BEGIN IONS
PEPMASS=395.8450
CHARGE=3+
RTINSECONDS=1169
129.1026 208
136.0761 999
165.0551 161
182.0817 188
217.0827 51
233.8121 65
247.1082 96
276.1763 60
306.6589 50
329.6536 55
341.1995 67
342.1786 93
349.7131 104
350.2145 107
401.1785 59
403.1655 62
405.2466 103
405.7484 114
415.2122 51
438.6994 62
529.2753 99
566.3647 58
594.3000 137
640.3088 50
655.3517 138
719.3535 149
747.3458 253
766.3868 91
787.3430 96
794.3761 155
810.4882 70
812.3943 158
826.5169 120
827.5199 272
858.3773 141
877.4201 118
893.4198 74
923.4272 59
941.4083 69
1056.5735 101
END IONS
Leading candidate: DERKM[+15.9949]AEQY - near certain, 99%
Chemical formula: C48H76N14O19S; Monoisotopic mass: 1184.5132 Da; Mass error: -0.0 ppm; Matched intensity: 43%; Backbone bonds with an ion: 5 of 8; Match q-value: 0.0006; Taxon: Homo sapiens; Measured neutral mass: 1184.513 Da; Residues the ladder does not order: D1-R3, M5-A6
Identified fragments:
- y1, 182.0817
- b3, 401.1785
- b4, 529.2753
- b6, 747.3458
- b7++, 438.6994
- b5-H2O++, 329.6536
- b7-CH4SO, 812.3943
- b7-H2O, 858.3773
- a2, 217.0827
- a6, 719.3535
- immonium Y, 136.0761

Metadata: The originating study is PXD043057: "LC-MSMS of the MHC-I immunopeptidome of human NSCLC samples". Organism of origin: Homo sapiens. Experimental condition: material: lung tumor tissue; clinical group: non-small cell lung carcinoma; extract: MHC class I immunoprecipitation (W6/32), eluted peptides. No protease was used to prepare these peptides. Tandem mass spectra were obtained on orbitrap.